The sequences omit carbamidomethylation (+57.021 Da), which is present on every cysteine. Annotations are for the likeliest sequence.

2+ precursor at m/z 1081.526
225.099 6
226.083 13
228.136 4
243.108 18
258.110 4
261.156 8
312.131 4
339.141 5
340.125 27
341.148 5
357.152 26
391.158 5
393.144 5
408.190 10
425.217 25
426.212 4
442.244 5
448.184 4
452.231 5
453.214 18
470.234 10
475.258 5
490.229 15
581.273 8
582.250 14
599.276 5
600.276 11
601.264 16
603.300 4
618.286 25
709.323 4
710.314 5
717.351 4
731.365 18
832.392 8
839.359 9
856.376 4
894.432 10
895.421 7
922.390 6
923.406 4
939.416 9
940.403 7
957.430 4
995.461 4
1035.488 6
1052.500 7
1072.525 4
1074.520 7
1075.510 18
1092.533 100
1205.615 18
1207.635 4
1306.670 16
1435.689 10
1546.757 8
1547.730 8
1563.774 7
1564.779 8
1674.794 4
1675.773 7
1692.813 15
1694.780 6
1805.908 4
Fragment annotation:
261.156  y2 +NK
490.229  y4 +ND
618.286  y5 +Q
731.365  y6 +I
894.432  y7 +Y
995.461  y8 +T
1092.533  y9 +P
1205.615  y10 +L
603.300  y10^2+
1306.670  y11 +T
1435.689  y12 +E
1563.774  y13 +Q
1692.813  y14 +E
1805.908  y15 +I
243.108  b2 +QN
357.152  b3 +N
470.234  b4 +I
599.276  b5 +E
856.376  b7 +QE
957.430  b8 +T
600.276  y5-18
601.264  y5-17
1074.520  y9-18
1075.510  y9-17
1546.757  y13-17
1674.794  y14-18
1675.773  y14-17
225.099  b2-18
226.083  b2-17
339.141  b3-18
340.125  b3-17
452.231  b4-18
453.214  b4-17
581.273  b5-18
582.250  b5-17
709.323  b6-18
710.314  b6-17
839.359  b7-17
939.416  b8-18
940.403  b8-17
1052.500  b9-18
442.244  a4
1072.525  prec-18^2+
228.136  internal NI
258.110  internal EQ
475.258  internal LPTY
1564.779  y13 iso1
Likeliest peptide: QNNIEQETLPTYIQNDNK
Match confidence: almost certain
Calculated mass: 2161.0287 Da
Matched intensity: 83%
Bond coverage: 14 of 17

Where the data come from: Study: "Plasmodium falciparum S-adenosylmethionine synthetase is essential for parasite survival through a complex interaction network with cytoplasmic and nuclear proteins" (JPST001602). Sample details: organism: Plasmodium falciparum; strain: NF54; extract: streptavidin pull-down of biotinylated proteins; method: nanoLC-MS/MS Orbitrap Exploris 480 DDA positive mode. Protease used: trypsin. Precursor fragmentation: HCD.